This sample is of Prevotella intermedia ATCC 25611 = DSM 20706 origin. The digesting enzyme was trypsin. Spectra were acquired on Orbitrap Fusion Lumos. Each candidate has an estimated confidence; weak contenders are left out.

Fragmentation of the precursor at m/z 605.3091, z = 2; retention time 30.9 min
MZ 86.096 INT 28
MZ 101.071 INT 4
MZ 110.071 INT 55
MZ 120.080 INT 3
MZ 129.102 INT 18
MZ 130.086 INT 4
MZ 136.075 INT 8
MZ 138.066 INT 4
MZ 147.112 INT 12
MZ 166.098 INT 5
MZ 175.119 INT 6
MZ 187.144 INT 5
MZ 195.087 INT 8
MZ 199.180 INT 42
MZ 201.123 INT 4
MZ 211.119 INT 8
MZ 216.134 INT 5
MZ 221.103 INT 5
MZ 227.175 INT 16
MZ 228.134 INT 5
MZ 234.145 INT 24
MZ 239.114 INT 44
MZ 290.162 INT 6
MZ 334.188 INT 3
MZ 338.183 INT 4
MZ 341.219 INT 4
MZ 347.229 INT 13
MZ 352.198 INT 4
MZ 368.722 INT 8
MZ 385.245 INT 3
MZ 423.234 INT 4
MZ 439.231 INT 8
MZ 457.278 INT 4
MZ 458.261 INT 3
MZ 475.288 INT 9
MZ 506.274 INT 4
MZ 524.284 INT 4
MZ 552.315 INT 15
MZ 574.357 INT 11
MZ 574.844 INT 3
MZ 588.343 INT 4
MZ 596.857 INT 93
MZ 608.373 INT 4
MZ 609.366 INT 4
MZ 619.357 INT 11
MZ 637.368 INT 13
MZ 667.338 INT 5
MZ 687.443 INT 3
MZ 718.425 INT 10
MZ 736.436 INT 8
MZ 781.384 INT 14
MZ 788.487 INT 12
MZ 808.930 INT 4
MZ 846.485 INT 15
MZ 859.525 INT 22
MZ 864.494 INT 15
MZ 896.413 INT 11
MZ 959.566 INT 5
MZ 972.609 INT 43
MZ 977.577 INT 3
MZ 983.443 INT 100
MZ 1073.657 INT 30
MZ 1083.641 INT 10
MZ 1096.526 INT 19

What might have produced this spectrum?
1) ILSDNDITYR, very strong, 99%

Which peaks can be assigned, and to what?
86.096 (immonium L/I), 136.075 (immonium Y), 175.119 (y1), 199.180 (a2), 227.175 (b2), 338.183 (y2), 439.231 (y3), 552.315 (y4), 667.338 (y5), 781.384 (y6), 896.413 (y7), 983.443 (y8), 1096.526 (y9)
Likely co-fragmented peptide: HTLATIVQLSK/2 at m/z 605.86, with 147.112 (y1), 234.145 (y2), 239.114 (b2), 347.229 (y3), 352.198 (b3), 423.234 (b4), 475.288 (y4), 524.284 (b5), 574.357 (y5), 637.368 (b6), 687.443 (y6), 736.436 (b7), 788.487 (y7), 859.525 (y8), 864.494 (b8), 972.609 (y9), 977.577 (b9), 1073.657 (y10)